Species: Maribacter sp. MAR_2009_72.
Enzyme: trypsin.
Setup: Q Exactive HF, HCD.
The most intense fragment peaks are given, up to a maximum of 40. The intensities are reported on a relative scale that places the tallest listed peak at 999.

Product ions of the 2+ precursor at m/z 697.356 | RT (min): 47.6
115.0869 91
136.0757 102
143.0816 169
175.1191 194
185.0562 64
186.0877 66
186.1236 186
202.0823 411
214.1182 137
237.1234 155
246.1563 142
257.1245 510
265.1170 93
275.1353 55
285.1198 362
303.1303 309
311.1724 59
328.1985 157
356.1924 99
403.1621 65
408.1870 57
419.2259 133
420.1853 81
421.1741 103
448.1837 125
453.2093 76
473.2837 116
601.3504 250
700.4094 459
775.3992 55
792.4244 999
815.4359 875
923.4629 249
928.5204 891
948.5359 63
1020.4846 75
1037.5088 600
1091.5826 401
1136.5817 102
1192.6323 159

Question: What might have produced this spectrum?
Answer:
1. SNTYLDVQNIAR (confidence 0.99)

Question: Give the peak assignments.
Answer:
  136.0757 imm Y
  175.1191 y1
  185.0562 b2-NH3
  202.0823 b2
  237.1234 int. TY-CO
  246.1563 y2
  265.1170 int. TY
  275.1353 a3
  285.1198 b3-H2O
  303.1303 b3
  356.1924 int. QNI
  448.1837 b4-H2O
  473.2837 y4
  700.4094 y6
  815.4359 y7
  928.5204 y8
  1091.5826 y9
  1192.6323 y10